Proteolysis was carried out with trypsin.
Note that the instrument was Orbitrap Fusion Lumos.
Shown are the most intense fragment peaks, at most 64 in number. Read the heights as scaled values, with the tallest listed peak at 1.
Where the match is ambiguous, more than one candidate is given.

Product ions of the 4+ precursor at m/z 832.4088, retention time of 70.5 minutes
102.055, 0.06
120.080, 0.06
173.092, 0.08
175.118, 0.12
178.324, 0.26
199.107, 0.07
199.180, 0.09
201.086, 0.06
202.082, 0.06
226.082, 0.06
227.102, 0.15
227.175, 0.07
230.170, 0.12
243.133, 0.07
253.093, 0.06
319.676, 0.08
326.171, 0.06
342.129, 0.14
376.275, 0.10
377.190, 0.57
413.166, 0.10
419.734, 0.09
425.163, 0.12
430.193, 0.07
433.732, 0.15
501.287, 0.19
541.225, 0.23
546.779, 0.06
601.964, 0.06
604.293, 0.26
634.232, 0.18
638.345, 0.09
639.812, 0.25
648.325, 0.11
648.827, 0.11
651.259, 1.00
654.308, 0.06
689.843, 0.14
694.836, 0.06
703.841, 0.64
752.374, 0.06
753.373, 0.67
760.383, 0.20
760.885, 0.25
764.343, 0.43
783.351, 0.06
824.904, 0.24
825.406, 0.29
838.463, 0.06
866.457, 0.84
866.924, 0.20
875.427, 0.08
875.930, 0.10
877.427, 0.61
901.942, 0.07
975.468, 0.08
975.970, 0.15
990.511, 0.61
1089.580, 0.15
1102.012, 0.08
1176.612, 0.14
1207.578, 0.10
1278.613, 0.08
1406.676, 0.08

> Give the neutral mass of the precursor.
The neutral mass is 3325.606 Da, from (m/z − 1.00728) × 4.

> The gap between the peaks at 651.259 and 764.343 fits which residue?
The gap equals 113.084 and corresponds to leucine or isoleucine (L/I), which has a residue mass of 113.084.

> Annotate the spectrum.
175.118 (y1 +R), 425.163 (y3 +C[Methylthio]T), 651.259 (y5 +PE), 764.343 (y6 +I), 877.427 (y7 +I), 990.511 (y8 +I), 1089.580 (y9 +V), 1176.612 (y10 +S), 501.287 (b3 +[TMT6plex]-DGV), 638.345 (b4 +H), 319.676 (b4²⁺), 753.373 (b5 +D), 377.190 (b5²⁺), 866.457 (b6 +I), 433.732 (b6²⁺), 546.779 (b8²⁺ +PE), 1207.578 (b9 +D), 604.293 (b9²⁺), 1278.613 (b10 +A), 639.812 (b10²⁺), 1406.676 (b11 +Q), 703.841 (b11²⁺), 760.383 (b12²⁺ +L), 824.904 (b13²⁺ +E), 875.427 (b14²⁺ +T), 975.468 (b16²⁺ +AE), 634.232 (y5-NH3), 694.836 (b11-H2O²⁺), 901.942 (b15-H2O²⁺), 838.463 (a6), 173.092 (internal-TA), 199.107 (internal-PE-CO), 199.180 (internal-II-CO), 201.086 (internal-AE), 202.082 (internal-NS), 227.102 (internal-PE), 227.175 (internal-II), 243.133 (internal-LE), 253.093 (internal-HD), 326.171 (internal-DIP), 342.129 (internal-PED), 413.166 (internal-PEDA), 541.225 (internal-PEDAQ), 654.308 (internal-PEDAQL), 102.055 (imm. E), 230.170 (intact tag), 760.885 (b12²⁺ iso1), 825.406 (b13²⁺ iso1), 875.930 (b14²⁺ iso1), 975.970 (b16²⁺ iso1)

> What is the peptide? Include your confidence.
1. [TMT6plex]-DGVHDIPEDAQLETAENSSVIIIPEC[Methylthio]TR (firm)

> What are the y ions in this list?
y1, y3, y5, y6, y7, y8, y9 and y10.